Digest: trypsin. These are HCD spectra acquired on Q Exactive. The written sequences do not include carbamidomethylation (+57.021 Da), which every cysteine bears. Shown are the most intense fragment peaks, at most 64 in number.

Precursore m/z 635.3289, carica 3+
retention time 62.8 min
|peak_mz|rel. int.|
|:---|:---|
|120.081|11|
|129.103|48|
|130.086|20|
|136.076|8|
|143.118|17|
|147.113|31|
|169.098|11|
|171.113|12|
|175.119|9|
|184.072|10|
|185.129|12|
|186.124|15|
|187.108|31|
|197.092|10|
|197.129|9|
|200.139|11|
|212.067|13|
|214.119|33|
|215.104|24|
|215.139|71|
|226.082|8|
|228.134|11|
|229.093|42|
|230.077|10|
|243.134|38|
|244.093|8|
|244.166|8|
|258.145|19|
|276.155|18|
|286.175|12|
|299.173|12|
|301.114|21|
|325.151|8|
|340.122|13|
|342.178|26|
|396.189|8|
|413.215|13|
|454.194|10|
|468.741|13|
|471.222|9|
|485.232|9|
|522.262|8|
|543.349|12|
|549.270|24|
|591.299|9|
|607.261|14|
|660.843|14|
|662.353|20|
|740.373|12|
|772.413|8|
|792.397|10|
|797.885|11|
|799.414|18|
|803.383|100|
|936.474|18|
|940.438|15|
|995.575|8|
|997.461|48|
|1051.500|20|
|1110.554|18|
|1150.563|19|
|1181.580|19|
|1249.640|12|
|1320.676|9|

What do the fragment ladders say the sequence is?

The precursor at m/z 635.3289 with charge 3+ has a neutral mass of 1902.965 Da.

y fragments, read from the C-terminus, starting with one water and one proton (19.018):
y1 147.113: +128.095 = K
y2 276.155: +129.042 = E
y4 549.270: +273.115 = a gap that could be C(+57.02) + L/I, or S + W
y5 662.353: +113.083 = L/I
y6 799.414: +137.061 = H
y7 936.474: +137.060 = H
y8 1051.500: +115.026 = D
y9 1150.563: +99.063 = V
y10 1249.640: +99.077 = V
y11 1320.676: +71.036 = A
Interval from the last y ion to the full peptide (MH+): 583.30 = a gap of unknown composition

Stepping through the b ions from the N-terminus, beginning from a proton (1.007):
b2 243.134: +242.127 = a gap that could be E + L/I, or K + N
b4 471.222: +228.088 = a gap that could be M + P, or N + N

From b 471.222, y 1320.676 and the neutral mass: 113.08 = L/I

Partial sequence: [242.127][228.088]LAVVDHHL[273.115]EK. Read L as L or I.

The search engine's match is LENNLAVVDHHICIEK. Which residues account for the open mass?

Gap 242.127 -> LE (242.127)
Gap 228.088 -> NN (228.086)
Gap 273.115 -> C[Carbamidomethyl]I (273.115)
Calculated mass 1902.962 Da; observed 1902.965 Da.

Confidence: 99%
Identified fragments: {"129.103": "y1-H2O", "130.086": "y1-NH3", "147.113": "y1", "215.139": "a2", "243.134": "b2", "258.145": "y2-H2O", "276.155": "y2", "299.173": "internal NLA", "342.178": "internal NNL", "413.215": "internal NNLA", "454.194": "b4-NH3", "468.741": "y7++", "471.222": "b4", "549.270": "y4", "660.843": "y11++", "662.353": "y5", "799.414": "y6", "936.474": "y7", "1051.500": "y8", "1150.563": "y9", "1249.640": "y10", "1320.676": "y11"}